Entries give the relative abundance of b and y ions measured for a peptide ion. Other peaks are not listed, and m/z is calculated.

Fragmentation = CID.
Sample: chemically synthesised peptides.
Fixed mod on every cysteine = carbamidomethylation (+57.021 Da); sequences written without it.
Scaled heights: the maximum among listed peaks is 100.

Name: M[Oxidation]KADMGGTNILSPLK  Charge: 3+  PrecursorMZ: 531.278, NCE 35
557.366 = 100 y5,
444.282 = 48 y4,
574.776 = 13 b11(2+),
461.691 = 13 b9(2+),
462.202 = 13 b4,
670.450 = 11 y6,
565.816 = 11 y11(2+),
357.250 = 9 y3,
666.818 = 8 b13(2+),
784.493 = 6 y7,
922.376 = 5 b9,
392.750 = 5 y7(2+),
618.292 = 5 b12(2+),
808.333 = 5 b8,
404.670 = 4 b8(2+),
723.360 = 4 b14(2+),
443.274 = 4 y8(2+),
707.285 = 3 b7,
260.197 = 3 y2,
593.242 = 3 b5,
279.186 = 2 y5(2+),
335.729 = 2 y6(2+),
650.264 = 2 b6,
658.848 = 2 y13(2+),
1035.460 = 1 b10,
471.785 = 1 y9(2+),
623.329 = 1 y12(2+),
885.540 = 1 y8,
354.146 = 1 b7(2+),
347.175 = 1 b3,
297.125 = 1 b5(2+),
999.583 = 1 y10,
276.138 = 1 b2,
179.128 = 1 y3(2+),
942.562 = 1 y9,
222.644 = 1 y4(2+),
1130.624 = 1 y11,
1235.576 = 1 b12,
1148.544 = 1 b11,
174.091 = 1 b3(2+),
1316.688 = 1 y13

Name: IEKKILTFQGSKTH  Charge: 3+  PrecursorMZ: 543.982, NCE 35
529.273 = 100 y5,
694.406 = 90 y12(2+),
725.492 = 61 b6,
737.935 = 47 b13(2+),
630.359 = 35 y11(2+),
758.928 = 24 y13(2+),
243.134 = 24 b2,
687.411 = 23 b12(2+),
566.311 = 22 y10(2+),
402.704 = 21 y7(2+),
453.227 = 18 y8(2+),
487.308 = 17 b8(2+),
657.331 = 15 y6,
509.769 = 15 y9(2+),
826.540 = 13 b7,
472.251 = 13 y4,
612.408 = 13 b5,
804.400 = 12 y7,
257.124 = 11 y2,
385.219 = 10 y3,
499.324 = 10 b4,
551.337 = 10 b9(2+),
973.608 = 9 b8,
363.250 = 8 b6(2+),
413.773 = 8 b7(2+),
156.077 = 7 y1,
905.448 = 7 y8,
623.364 = 7 b11(2+),
329.169 = 6 y6(2+),
1131.616 = 5 y10,
579.848 = 5 b10(2+),
265.140 = 4 y5(2+),
371.229 = 4 b3,
1018.532 = 3 y9,
1101.667 = 1 b9,
186.118 = 1 b3(2+),
236.629 = 1 y4(2+),
1245.720 = 1 b11,
250.166 = 1 b4(2+),
193.113 = 1 y3(2+),
1259.711 = 1 y11,
1158.688 = 1 b10

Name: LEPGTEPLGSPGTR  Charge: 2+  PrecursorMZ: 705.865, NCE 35
584.801 = 100 y12(2+),
784.431 = 7 y8,
627.298 = 3 b6,
1168.596 = 3 y12,
430.241 = 1 y4,
913.474 = 1 y9,
981.489 = 1 b10,
574.294 = 1 y6,
243.134 = 1 b2,
837.435 = 1 b8,
517.273 = 1 y5,
649.323 = 1 y13(2+),
687.378 = 1 y7,
498.256 = 1 b5,
894.457 = 1 b9,
1071.543 = 1 y11,
1014.521 = 1 y10,
1236.611 = 1 b13,
397.208 = 1 b4,
1078.542 = 1 b11,
1135.563 = 1 b12,
392.719 = 1 y8(2+),
276.167 = 1 y2,
340.187 = 1 b3,
536.275 = 1 y11(2+),
457.241 = 1 y9(2+),
333.188 = 1 y3,
344.193 = 1 y7(2+)

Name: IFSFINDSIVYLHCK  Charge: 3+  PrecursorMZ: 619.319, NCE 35
798.398 = 100 y13(2+),
871.932 = 11 y14(2+),
261.160 = 8 b2,
681.348 = 8 y11(2+),
754.882 = 7 y12(2+),
819.418 = 1 y6,
720.350 = 1 y5,
348.192 = 1 b3,
624.806 = 1 y10(2+),
307.143 = 1 y2,
444.202 = 1 y3,
1019.534 = 1 y8,
510.271 = 1 y8(2+),
557.286 = 1 y4,
410.213 = 1 y6(2+),
775.406 = 1 b13(2+),
567.784 = 1 y9(2+),
495.260 = 1 b4,
608.344 = 1 b5,
360.679 = 1 y5(2+),
855.421 = 1 b14(2+),
932.502 = 1 y7,
1037.530 = 1 b9,
837.414 = 1 b7,
466.755 = 1 y7(2+),
1134.561 = 1 y9,
924.446 = 1 b8,
1248.604 = 1 y10,
1136.599 = 1 b10,
722.387 = 1 b6,
1299.662 = 1 b11,
1361.688 = 1 y11,
1412.746 = 1 b12

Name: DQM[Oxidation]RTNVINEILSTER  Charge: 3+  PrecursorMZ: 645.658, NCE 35
605.325 = 100 y5,
492.241 = 78 y4,
609.283 = 56 b10(2+),
665.825 = 56 b11(2+),
722.367 = 51 b12(2+),
961.495 = 49 y8,
718.409 = 35 y6,
861.388 = 28 b7,
487.740 = 22 b8(2+),
974.472 = 21 b8,
405.209 = 21 y3,
544.761 = 20 b9(2+),
847.452 = 18 y7,
765.883 = 18 b13(2+),
537.793 = 11 y9(2+),
587.327 = 9 y10(2+),
846.441 = 9 y14(2+),
816.406 = 8 b14(2+),
1074.579 = 6 y9,
648.277 = 6 b5,
304.162 = 5 y2,
762.320 = 5 b6,
244.093 = 4 b2,
880.928 = 3 b15(2+),
1217.558 = 3 b10,
1088.515 = 3 b9,
547.229 = 2 b4,
359.708 = 2 y6(2+),
381.664 = 2 b6(2+),
772.923 = 2 y13(2+),
391.128 = 1 b3,
910.470 = 1 y15(2+),
424.230 = 1 y7(2+),
303.166 = 1 y5(2+),
324.642 = 1 b5(2+),
1330.642 = 1 b11,
1173.647 = 1 y10,
274.118 = 1 b4(2+),
203.108 = 1 y3(2+),
1287.690 = 1 y11,
1443.726 = 1 b12,
1388.738 = 1 y12

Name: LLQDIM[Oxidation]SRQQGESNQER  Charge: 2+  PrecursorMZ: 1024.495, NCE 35
789.868 = 100 y13(2+),
633.295 = 40 y5,
1415.695 = 19 b12,
1075.476 = 11 y9,
819.359 = 10 y7,
1873.871 = 9 b16,
616.292 = 8 y10(2+),
947.418 = 7 y8,
659.808 = 7 y11(2+),
973.514 = 5 b8,
1229.631 = 4 b10,
911.411 = 3 y15(2+),
546.263 = 3 y4,
470.261 = 3 b4,
583.345 = 3 b5,
1231.577 = 3 y10,
762.338 = 3 y6,
847.382 = 3 y14(2+),
1101.572 = 2 b9,
615.319 = 2 b10(2+),
1318.609 = 2 y11,
643.830 = 2 b11(2+),
1744.828 = 2 b15,
1616.770 = 1 b14,
967.953 = 1 y16(2+),
432.220 = 1 y3,
1502.727 = 1 b13,
730.380 = 1 b6,
937.439 = 1 b16(2+),
1286.652 = 1 b11,
872.918 = 1 b15(2+),
733.326 = 1 y12(2+),
538.242 = 1 y9(2+),
817.412 = 1 b7,
751.867 = 1 b13(2+),
708.351 = 1 b12(2+),
487.260 = 1 b8(2+),
808.888 = 1 b14(2+),
355.234 = 1 b3,
474.212 = 1 y8(2+),
304.162 = 1 y2,
1578.729 = 1 y13,
1693.756 = 1 y14,
1821.814 = 1 y15,
551.290 = 1 b9(2+)

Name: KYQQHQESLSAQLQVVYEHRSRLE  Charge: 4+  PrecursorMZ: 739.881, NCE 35
907.979 = 100 y15(2+),
943.474 = 65 y23(3+),
708.373 = 53 y11(2+),
864.463 = 46 y14(2+),
828.944 = 45 y13(2+),
1008.037 = 45 y17(2+),
764.915 = 43 y12(2+),
964.521 = 27 y16(2+),
1072.558 = 27 y18(2+),
685.342 = 22 b5,
571.783 = 20 b9(2+),
714.847 = 20 b12(2+),
615.299 = 16 b10(2+),
594.810 = 16 y9(2+),
766.382 = 15 b19(3+),
515.241 = 14 b8(2+),
471.725 = 14 b7(2+),
644.344 = 13 y10(2+),
899.460 = 12 b22(3+),
407.204 = 11 b6(2+),
771.389 = 10 b13(2+),
399.222 = 8 y6(2+),
557.281 = 8 b14(3+),
650.818 = 8 b11(2+),
847.426 = 6 b21(3+),
463.744 = 6 y7(2+),
672.360 = 5 y17(3+),
797.438 = 5 y6,
548.283 = 5 b4,
835.418 = 5 b14(2+),
545.275 = 5 y8(2+),
846.433 = 4 y21(3+),
803.747 = 4 y20(3+),
758.061 = 4 y19(3+),
813.400 = 3 b6,
942.443 = 3 b7,
1142.559 = 3 b9,
504.278 = 2 y4,
1136.588 = 2 y19(2+),
576.644 = 2 y14(3+),
818.416 = 2 b20(3+),
660.379 = 2 y5,
343.174 = 2 b5(2+),
292.166 = 2 b2,
1029.475 = 2 b8,
934.487 = 2 b16(2+),
926.480 = 2 y7,
1080.540 = 2 b18(2+),
514.595 = 2 b13(3+),
420.224 = 2 b3,
605.655 = 2 y15(3+),
1300.628 = 1 b11,
590.304 = 1 b15(3+),
417.246 = 1 y3,
623.327 = 1 b16(3+),
510.279 = 1 y12(3+),
1229.591 = 1 b10,
266.484 = 1 y6(3+),
476.900 = 1 b12(3+),
261.145 = 1 y2,
434.214 = 1 b11(3+),
1089.544 = 1 y8,
410.535 = 1 b10(3+),
1333.176 = 1 y22(2+),
309.498 = 1 y7(3+),
314.819 = 1 b7(3+),
1269.146 = 1 y21(2+),
396.876 = 1 y9(3+),
220.798 = 1 y5(3+),
1348.686 = 1 b22(2+),
1415.739 = 1 y11,
229.119 = 1 b5(3+),
1414.707 = 1 y23(2+),
1528.823 = 1 y12,
1428.687 = 1 b12

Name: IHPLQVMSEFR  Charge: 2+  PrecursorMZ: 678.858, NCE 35
1106.566 = 100 y9,
251.150 = 21 b2,
669.302 = 21 y5,
553.787 = 13 y9(2+),
622.316 = 8 y10(2+),
896.429 = 5 y7,
768.371 = 5 y6,
819.455 = 3 b7,
1035.529 = 3 b9,
322.187 = 2 y2,
589.346 = 2 b5,
538.262 = 1 y4,
1009.514 = 1 y8,
461.287 = 1 b4,
451.230 = 1 y3,
505.260 = 1 y8(2+),
688.414 = 1 b6,
1182.598 = 1 b10,
518.268 = 1 b9(2+),
348.203 = 1 b3,
906.487 = 1 b8,
410.231 = 1 b7(2+),
295.176 = 1 b5(2+),
1243.625 = 1 y10

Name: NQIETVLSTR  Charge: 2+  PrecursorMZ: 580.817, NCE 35
918.525 = 100 y8,
805.441 = 84 y7,
476.283 = 42 y4,
243.109 = 39 b2,
363.199 = 37 y3,
676.399 = 32 y6,
356.193 = 31 b3,
798.436 = 14 b7,
485.235 = 14 b4,
575.351 = 11 y5,
685.352 = 9 b6,
276.167 = 8 y2,
523.796 = 6 y9(2+),
885.468 = 5 b8,
175.119 = 2 y1,
986.515 = 1 b9,
459.766 = 1 y8(2+),
586.283 = 1 b5,
288.179 = 1 y5(2+),
403.224 = 1 y7(2+),
1046.584 = 1 y9

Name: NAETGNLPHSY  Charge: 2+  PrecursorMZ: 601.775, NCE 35
503.225 = 100 y4,
888.421 = 87 y8,
787.373 = 51 y7,
1017.464 = 42 y9,
700.326 = 38 b7,
616.309 = 31 y5,
315.130 = 26 b3,
416.178 = 20 b4,
186.087 = 14 b2,
730.352 = 10 y6,
587.242 = 10 b6,
509.235 = 8 y9(2+),
511.239 = 8 b10(2+),
406.172 = 7 y3,
544.754 = 6 y10(2+),
473.199 = 3 b5,
269.113 = 3 y2,
934.438 = 2 b9,
182.081 = 2 y1,
444.714 = 2 y8(2+),
1021.470 = 1 b10,
797.379 = 1 b8,
467.723 = 1 b9(2+),
1088.501 = 1 y10,
394.190 = 1 y7(2+)

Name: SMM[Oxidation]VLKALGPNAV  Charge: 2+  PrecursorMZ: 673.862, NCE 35
890.484 = 100 b8,
457.241 = 60 y5,
615.323 = 48 b12(2+),
947.505 = 22 b9,
769.457 = 16 y8,
564.826 = 13 y11(2+),
578.268 = 13 b5,
400.219 = 12 y4,
882.541 = 10 y9,
777.400 = 10 b7,
570.325 = 9 y6,
641.362 = 9 y7,
579.804 = 7 b11(2+),
981.609 = 6 y10,
465.184 = 6 b4,
366.115 = 3 b3,
630.346 = 2 y12(2+),
706.363 = 2 b6,
1128.645 = 1 y11,
474.256 = 1 b9(2+),
219.080 = 1 b2,
385.232 = 1 y8(2+),
1158.601 = 1 b11,
303.166 = 1 y3,
491.308 = 1 y10(2+),
1044.558 = 1 b10,
389.204 = 1 b7(2+),
1229.638 = 1 b12

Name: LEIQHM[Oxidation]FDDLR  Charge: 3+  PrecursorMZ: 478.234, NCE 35
595.785 = 100 y9(2+),
660.306 = 21 y10(2+),
288.203 = 20 y2,
573.250 = 20 b9(2+),
629.792 = 16 b10(2+),
243.134 = 14 b2,
458.223 = 8 b7(2+),
333.166 = 7 y5(2+),
539.243 = 5 y8(2+),
621.336 = 3 b5,
515.737 = 3 b8(2+),
665.325 = 2 y5,
518.257 = 2 y4,
403.230 = 2 y3,
356.218 = 2 b3,
949.420 = 1 y7,
406.684 = 1 y6(2+),
812.361 = 1 y6,
175.119 = 1 y1,
484.277 = 1 b4,
311.171 = 1 b5(2+),
1145.493 = 1 b9,
915.439 = 1 b7,
768.371 = 1 b6,
202.119 = 1 y3(2+),
259.632 = 1 y4(2+),
1030.466 = 1 b8

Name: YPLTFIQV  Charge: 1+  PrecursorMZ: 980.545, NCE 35
735.408 = 100 b6,
863.466 = 82 b7,
622.324 = 31 b5,
475.255 = 12 b4,
817.482 = 7 y7,
607.345 = 7 y5,
374.207 = 4 b3,
359.229 = 3 y3,
506.297 = 3 y4,
720.429 = 1 y6

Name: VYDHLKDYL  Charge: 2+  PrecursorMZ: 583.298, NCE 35
517.751 = 100 b8(2+),
533.764 = 36 y8(2+),
903.457 = 36 y7,
452.232 = 34 y7(2+),
628.309 = 24 b5,
788.430 = 24 y6,
538.287 = 22 y4,
651.371 = 21 y5,
871.431 = 20 b7,
756.404 = 18 b6,
295.165 = 15 y2,
515.225 = 11 b4,
1034.494 = 11 b8,
378.166 = 10 b3,
394.719 = 10 y6(2+),
263.139 = 8 b2,
436.219 = 5 b7(2+),
1066.520 = 4 y8,
410.192 = 1 y3,
258.116 = 1 b4(2+),
326.189 = 1 y5(2+)